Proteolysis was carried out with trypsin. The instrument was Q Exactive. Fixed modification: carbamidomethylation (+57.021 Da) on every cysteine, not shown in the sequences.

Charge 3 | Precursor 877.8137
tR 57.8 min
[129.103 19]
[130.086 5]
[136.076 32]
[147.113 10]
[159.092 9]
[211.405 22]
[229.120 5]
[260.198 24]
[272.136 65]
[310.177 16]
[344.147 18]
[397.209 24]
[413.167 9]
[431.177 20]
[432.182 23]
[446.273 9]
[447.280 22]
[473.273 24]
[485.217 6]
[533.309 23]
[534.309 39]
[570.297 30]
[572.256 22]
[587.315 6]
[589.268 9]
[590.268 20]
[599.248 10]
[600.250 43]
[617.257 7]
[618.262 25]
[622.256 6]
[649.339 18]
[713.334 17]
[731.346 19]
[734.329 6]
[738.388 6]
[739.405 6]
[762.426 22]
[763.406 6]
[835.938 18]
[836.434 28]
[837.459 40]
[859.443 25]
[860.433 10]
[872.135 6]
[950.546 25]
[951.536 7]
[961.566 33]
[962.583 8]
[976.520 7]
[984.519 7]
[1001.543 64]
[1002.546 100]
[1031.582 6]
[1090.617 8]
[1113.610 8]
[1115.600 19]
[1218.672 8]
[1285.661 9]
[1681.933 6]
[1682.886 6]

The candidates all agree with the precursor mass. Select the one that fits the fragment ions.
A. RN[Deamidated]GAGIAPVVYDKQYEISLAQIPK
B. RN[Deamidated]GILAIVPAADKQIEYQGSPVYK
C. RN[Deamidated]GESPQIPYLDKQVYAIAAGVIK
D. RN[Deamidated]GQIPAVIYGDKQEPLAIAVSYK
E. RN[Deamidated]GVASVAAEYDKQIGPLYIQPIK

Option D: RN[Deamidated]GQIPAVIYGDKQEPLAIAVSYK.

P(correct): 0.98
Annotated peaks:
m/z 147.113: y1
m/z 310.177: y2
m/z 397.209: y3
m/z 961.566: y9
m/z 1090.617: y10
m/z 1218.672: y11
m/z 1031.582: y19^2
m/z 272.136: b2
m/z 570.297: b5
m/z 738.388: b7
m/z 837.459: b8
m/z 950.546: b9
m/z 1113.610: b10
m/z 1285.661: b12
m/z 835.938: b15^2
m/z 976.520: b18^2
m/z 129.103: y1-H2O
m/z 130.086: y1-NH3
m/z 649.339: b6-H2O
m/z 872.135: precursor-NH3^3
m/z 136.076: Imm-Y
m/z 836.434: b15^2 iso1